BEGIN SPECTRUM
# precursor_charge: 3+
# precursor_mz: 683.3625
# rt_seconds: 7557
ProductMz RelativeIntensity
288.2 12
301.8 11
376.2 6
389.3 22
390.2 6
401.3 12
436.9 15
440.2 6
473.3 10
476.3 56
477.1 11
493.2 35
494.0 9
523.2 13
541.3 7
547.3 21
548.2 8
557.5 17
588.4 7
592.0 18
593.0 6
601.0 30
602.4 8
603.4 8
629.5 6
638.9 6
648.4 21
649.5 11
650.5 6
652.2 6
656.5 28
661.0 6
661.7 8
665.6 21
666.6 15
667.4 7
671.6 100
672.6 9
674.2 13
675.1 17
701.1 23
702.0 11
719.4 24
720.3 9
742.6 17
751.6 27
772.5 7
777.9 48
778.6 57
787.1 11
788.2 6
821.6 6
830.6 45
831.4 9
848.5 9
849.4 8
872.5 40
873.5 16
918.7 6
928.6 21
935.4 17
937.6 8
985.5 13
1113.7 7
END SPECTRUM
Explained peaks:
288.2 → y2 +LR
389.3 → y3 +T
476.3 → y4 +S
547.3 → y5 +A
648.4 → y6 +T
719.4 → y7 +A
848.5 → y8 +E
935.4 → y9 +S
872.5 → b6
985.5 → b7 +L
493.2 → b7^2
1113.7 → b8 +Q
557.5 → b8^2
601.0 → b9^2 +S
665.6 → b10^2 +E
701.1 → b11^2 +A
751.6 → b12^2 +T
787.1 → b13^2 +A
830.6 → b14^2 +S
937.6 → b16^2 +TL
592.0 → b9-H2O^2
656.5 → b10-H2O^2
742.6 → b12-H2O^2
777.9 → b13-H2O^2
821.6 → b14-H2O^2
928.6 → b16-H2O^2
390.2 → y3 13C
477.1 → y4 13C
548.2 → y5 13C
649.5 → y6 13C
720.3 → y7 13C
873.5 → b6 13C
Suggested sequence: (tmt)-ELEEAALQSEATASTLR (99%)
Modified residues: a TMT 6/10/11-plex tag on the N-terminus | Elemental formula: C83[13C]4H147N22[15N]O33 | Precursor mass error: +1.0 ppm | Species: Homo sapiens | Residues whose order the peaks leave open: E1-A6

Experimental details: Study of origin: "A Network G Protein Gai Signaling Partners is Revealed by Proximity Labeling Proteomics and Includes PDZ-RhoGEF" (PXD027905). The sample was prepared from Homo sapiens. The protease here was trypsin. Measured on Orbitrap Fusion (CID). Fragment tolerance: 0.5 m/z.